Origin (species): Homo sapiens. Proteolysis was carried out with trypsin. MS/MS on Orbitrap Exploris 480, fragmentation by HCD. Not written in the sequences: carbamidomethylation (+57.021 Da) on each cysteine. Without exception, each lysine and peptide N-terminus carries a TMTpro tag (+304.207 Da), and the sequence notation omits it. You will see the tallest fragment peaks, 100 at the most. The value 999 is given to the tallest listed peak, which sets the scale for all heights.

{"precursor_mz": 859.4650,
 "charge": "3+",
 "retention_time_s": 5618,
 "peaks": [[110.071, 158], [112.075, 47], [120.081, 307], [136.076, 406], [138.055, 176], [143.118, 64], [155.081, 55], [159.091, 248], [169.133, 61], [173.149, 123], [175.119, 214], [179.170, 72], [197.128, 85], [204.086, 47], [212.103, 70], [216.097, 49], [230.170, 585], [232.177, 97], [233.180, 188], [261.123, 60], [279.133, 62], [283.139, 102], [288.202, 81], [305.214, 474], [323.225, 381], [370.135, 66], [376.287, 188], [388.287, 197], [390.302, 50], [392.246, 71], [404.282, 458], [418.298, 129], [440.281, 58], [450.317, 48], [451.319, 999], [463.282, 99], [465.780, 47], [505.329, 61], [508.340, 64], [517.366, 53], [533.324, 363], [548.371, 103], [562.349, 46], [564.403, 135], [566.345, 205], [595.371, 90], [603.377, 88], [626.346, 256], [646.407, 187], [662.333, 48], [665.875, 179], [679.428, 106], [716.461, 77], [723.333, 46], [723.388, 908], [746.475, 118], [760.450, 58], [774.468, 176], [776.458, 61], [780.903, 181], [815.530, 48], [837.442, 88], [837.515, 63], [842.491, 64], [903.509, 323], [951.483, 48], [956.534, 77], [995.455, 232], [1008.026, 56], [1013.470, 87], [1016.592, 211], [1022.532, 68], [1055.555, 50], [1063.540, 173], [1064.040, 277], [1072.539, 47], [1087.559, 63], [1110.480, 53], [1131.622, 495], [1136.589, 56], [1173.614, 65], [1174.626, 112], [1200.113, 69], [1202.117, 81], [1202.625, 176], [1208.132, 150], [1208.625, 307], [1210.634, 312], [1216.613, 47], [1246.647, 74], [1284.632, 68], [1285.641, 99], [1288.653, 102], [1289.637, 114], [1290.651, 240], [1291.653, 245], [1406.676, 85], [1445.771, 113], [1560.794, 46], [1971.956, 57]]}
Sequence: VELQELN[+0.9840]DRFANYIDK (confident)
Modifications: deamidation on N7
Molecular formula: C103[13C]14H184N24[15N]4O36
Theoretical neutral mass: 2575.3779 Da
Error: -1.8 ppm
Share of listed intensity explained: 48%
Protein match: Vimentin (VIM, P08670)
Residues whose order the peaks leave open: R9-A11
Fragment ions: imm(F) at 120.08 | imm(Y) at 136.08 | cleaved tag at 305.21 | a1 at 376.29 | b1 at 404.28 | y1 at 451.32 | a2 at 505.33 | b2 at 533.32 | y2 at 566.35 | b3 at 646.41 | y8²⁺ at 665.88 | y3 at 679.43 | y9²⁺ at 723.39 | a4 at 746.48 | b4 at 774.47 | y10²⁺ at 780.90 | y11²⁺ at 837.44 | y4 at 842.49 | b5 at 903.51 | y5 at 956.53 | b6 at 1016.59 | y14²⁺ at 1022.53 | b15²⁺ at 1063.54 | b15²⁺ 13C at 1064.04 | b7 at 1131.62 | b8 at 1246.65 | y9 at 1445.77 | y10 at 1560.79